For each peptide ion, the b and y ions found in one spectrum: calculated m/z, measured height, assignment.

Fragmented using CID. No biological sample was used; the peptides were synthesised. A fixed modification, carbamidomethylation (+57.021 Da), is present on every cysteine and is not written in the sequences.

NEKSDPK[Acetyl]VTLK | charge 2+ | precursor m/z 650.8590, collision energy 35
x=244.0928 y=60 b(2)
x=260.1969 y=20 y(2)
x=315.7129 y=10 y(5)++
x=336.1534 y=10 b(6)++
x=361.2445 y=150 y(3)
x=372.1878 y=50 b(3)
x=421.2061 y=10 b(7)++
x=459.2198 y=80 b(4)
x=460.3130 y=70 y(4)
x=470.7404 y=30 b(8)++
x=521.2642 y=50 b(9)++
x=529.3162 y=600 y(9)++
x=574.2467 y=530 b(5)
x=577.8062 y=20 b(10)++
x=593.8375 y=80 y(10)++
x=630.4185 y=10 y(5)
x=727.4713 y=1000 y(6)
x=841.4050 y=30 b(7)
x=842.4982 y=230 y(7)
x=929.5302 y=800 y(8)
x=940.4734 y=120 b(8)
x=1041.5211 y=40 b(9)
x=1057.6252 y=170 y(9)
x=1154.6052 y=180 b(10)

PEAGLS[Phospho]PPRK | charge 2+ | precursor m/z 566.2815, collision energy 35
x=227.1026 y=20 b(2)
x=355.1612 y=30 b(4)
x=400.2667 y=30 y(3)
x=453.2339 y=40 y(8)++
x=468.2453 y=120 b(5)
x=493.2288 y=20 b(9)++
x=497.3195 y=150 y(4)
x=517.7551 y=1000 y(9)++
x=635.2437 y=20 b(6)
x=664.3178 y=20 y(5)
x=905.4604 y=20 y(8)

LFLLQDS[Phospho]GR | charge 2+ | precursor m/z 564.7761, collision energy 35
x=175.1190 y=110 y(1)
x=232.1404 y=100 y(2)
x=261.1598 y=740 b(2)
x=321.6158 y=70 y(5)++
x=374.2438 y=660 b(3)
x=378.1578 y=60 y(6)++
x=399.1388 y=620 y(3)
x=434.6999 y=470 y(7)++
x=487.3279 y=460 b(4)
x=508.2341 y=340 y(8)++
x=514.1657 y=700 y(4)
x=615.3865 y=200 b(5)
x=642.2243 y=180 y(5)
x=730.4134 y=110 b(6)
x=755.3083 y=840 y(6)
x=868.3924 y=1000 y(7)
x=897.4117 y=30 b(7)
x=954.4332 y=40 b(8)
x=1015.4608 y=60 y(8)

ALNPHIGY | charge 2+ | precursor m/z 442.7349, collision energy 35
x=182.0812 y=30 y(1)
x=185.1284 y=330 b(2)
x=239.1026 y=20 y(2)
x=299.1714 y=160 b(3)
x=350.6743 y=110 y(6)++
x=352.1867 y=30 y(3)
x=407.2163 y=60 y(7)++
x=489.2456 y=130 y(4)
x=533.2831 y=30 b(5)
x=586.2984 y=520 y(5)
x=646.3671 y=20 b(6)
x=700.3413 y=1000 y(6)
x=703.3886 y=30 b(7)

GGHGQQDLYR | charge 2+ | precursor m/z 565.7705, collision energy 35
x=175.1190 y=60 y(1)
x=252.1091 y=90 b(3)
x=309.1306 y=50 b(4)
x=338.1823 y=80 y(2)
x=411.7089 y=10 y(6)++
x=437.1891 y=90 b(5)
x=440.2196 y=20 y(7)++
x=451.2664 y=270 y(3)
x=478.7147 y=10 b(9)++
x=508.7491 y=1000 y(8)++
x=537.2598 y=110 y(9)++
x=680.2747 y=140 b(7)
x=694.3519 y=100 y(5)
x=793.3588 y=70 b(8)
x=822.4105 y=100 y(6)
x=879.4319 y=520 y(7)
x=956.4221 y=70 b(9)

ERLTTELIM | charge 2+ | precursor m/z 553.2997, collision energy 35
x=263.1424 y=90 y(2)
x=376.2264 y=20 y(3)
x=422.2322 y=280 b(7)++
x=478.7742 y=1000 b(8)++
x=500.2827 y=30 b(4)
x=505.2690 y=10 y(4)
x=601.3304 y=10 b(5)
x=606.3167 y=10 y(5)
x=730.3730 y=50 b(6)
x=843.4570 y=400 b(7)
x=956.5411 y=370 b(8)